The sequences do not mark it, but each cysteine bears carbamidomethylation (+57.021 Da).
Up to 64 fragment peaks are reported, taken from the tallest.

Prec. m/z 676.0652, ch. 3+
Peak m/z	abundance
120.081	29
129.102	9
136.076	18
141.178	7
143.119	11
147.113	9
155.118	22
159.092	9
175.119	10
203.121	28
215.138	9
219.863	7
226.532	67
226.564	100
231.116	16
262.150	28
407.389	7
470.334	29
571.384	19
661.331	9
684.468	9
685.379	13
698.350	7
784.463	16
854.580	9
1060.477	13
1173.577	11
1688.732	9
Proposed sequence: KADISVAVATDTGLITPIIK
Est. probability: 90%
Not ruled out: -
Mods: none
Matched intensity: 19%
Backbone bonds with an ion: 6 of 19
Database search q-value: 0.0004
From protein: Acetyltransferase component of pyruvate dehydrogenase complex (FOMPIDRAFT_1022106, S8EFU5)
Residues: 310-329
Fragment annotation:
129.10 → y1-H2O
147.11 → y1
470.33 → y4
571.38 → y5
684.47 → y6
784.46 → b8
854.58 → y8

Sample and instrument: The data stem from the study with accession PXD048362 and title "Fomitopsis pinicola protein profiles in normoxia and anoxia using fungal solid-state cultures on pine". Organism of origin: Fomitopsis pinicola. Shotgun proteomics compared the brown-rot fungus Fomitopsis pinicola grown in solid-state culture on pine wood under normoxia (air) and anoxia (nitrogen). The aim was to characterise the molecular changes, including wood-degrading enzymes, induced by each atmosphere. Digested with trypsin. Recorded on Orbitrap Exploris 480.